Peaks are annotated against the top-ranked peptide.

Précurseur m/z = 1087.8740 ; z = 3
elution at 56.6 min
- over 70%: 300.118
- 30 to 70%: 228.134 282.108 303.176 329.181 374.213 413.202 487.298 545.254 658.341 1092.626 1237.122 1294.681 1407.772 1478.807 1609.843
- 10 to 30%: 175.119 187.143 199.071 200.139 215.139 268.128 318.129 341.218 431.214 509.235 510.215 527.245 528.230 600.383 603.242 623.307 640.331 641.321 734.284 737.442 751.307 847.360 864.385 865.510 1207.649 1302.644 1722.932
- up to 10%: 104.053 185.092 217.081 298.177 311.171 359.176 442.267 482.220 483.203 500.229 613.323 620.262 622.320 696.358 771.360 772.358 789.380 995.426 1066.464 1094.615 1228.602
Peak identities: y(1) +R = 175.119, y(3) +GA = 303.176, y(4) +A = 374.213, y(5) +L = 487.298, y(6) +L = 600.383, y(7) +H = 737.442, y(11) = 1092.626, y(12) +D = 1207.649, y(13) +S = 1294.681, y(14) +L = 1407.772, y(15) +A = 1478.807, y(16) +M = 1609.843, y(17) +L = 1722.932, b(2) +DT = 217.081, b(3) +T = 318.129, b(2)-H2O = 199.071, b(3)-H2O = 300.118, int. PS = 185.092, int. NI-CO = 200.139, int. NI = 228.134, int. NIL = 341.218, int. MNI = 359.176, int. PSTYGN = 620.262, M immonium = 104.053
Match: DTTMNIMPSTYGNILMALSDGGIQHLLAGAR
Match confidence: 0.99
Formula: C139H229N39O45S3 | Theoretical neutral mass: 3260.5992 Da | Mass error: +0.3 ppm | Matched intensity: 51% | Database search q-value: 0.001 | Protein match: Uncharacterized protein (PCOR1329_LOCUS68168, A0ABN9WLW5) | Measured neutral mass: 3260.600 Da | Residues the ladder does not order: D1-T2, M4-I14, G21-Q24, G29-A30

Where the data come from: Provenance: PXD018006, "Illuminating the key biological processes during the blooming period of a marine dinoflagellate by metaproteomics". Organism: Prorocentrum donghaiense. Sample details: material: cells (field phytoplankton); setting: coastal sea, dinoflagellate bloom area; extract: tryptic peptides, high-pH reversed-phase fraction. Cleavage enzyme: trypsin. Precursors were fragmented using HCD; instrument: Q Exactive HF.